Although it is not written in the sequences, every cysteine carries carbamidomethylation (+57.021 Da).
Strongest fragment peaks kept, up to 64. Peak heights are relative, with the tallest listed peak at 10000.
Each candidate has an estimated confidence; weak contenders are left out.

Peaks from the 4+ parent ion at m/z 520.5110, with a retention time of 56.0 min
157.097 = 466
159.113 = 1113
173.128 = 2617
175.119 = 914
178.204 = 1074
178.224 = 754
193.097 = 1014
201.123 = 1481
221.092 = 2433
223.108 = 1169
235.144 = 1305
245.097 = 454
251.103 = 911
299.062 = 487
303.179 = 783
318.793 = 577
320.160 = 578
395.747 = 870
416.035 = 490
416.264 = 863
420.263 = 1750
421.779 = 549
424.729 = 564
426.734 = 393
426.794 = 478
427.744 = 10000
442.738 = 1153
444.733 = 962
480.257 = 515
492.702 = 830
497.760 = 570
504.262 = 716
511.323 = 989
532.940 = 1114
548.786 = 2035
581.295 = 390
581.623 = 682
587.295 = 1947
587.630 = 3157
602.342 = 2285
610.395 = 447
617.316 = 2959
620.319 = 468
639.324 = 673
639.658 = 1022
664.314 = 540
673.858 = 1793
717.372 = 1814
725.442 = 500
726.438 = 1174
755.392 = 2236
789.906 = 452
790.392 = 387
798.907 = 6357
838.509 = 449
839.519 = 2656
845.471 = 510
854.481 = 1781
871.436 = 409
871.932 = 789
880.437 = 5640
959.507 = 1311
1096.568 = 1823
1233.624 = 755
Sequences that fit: {"YGVYSYIHHNKDWIQR": "99%"}
Theoretical neutral mass: 2078.0122 Da | Mass error: +1.3 ppm | Share of listed intensity explained: 56% | Backbone bonds with an ion: 15 of 15 | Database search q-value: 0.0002 | Protein: Mannan-binding lectin serine protease 1 (MASP1, A0A5F8A9D1) | Residues: 678-693 | Precursor neutral mass: 2078.015 Da
Peak assignments:
157.097: internal GV
175.119: y1
193.097: a2
221.092: b2
223.108: internal YS-CO
251.103: internal YS
303.179: y2
320.160: b3
416.264: y3
480.257: y7++
532.940: y12+++
548.786: y8++
587.295: y13+++
587.630: y13+++ M+1
602.342: y4
617.316: y9++
620.319: y14+++
639.324: y15+++
639.658: y15+++ M+1
673.858: y10++
717.372: y5
755.392: y11++
789.906: y12-H2O++
790.392: y12-NH3++
798.907: y12++
845.471: y6
871.436: y13-H2O++
871.932: y13-NH3++
880.437: y13++
959.507: y7
1096.568: y8
1233.624: y9

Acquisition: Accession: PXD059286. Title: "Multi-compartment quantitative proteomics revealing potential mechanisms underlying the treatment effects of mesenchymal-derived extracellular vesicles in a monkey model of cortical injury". This sample is of Macaca mulatta origin. Recorded for this sample: material: depleted plasma; health: cortical injury of primary motor cortex; time: 14 days after injury (before second infusion). The sample was digested using trypsin. MS/MS on Orbitrap Fusion Lumos, fragmentation by HCD.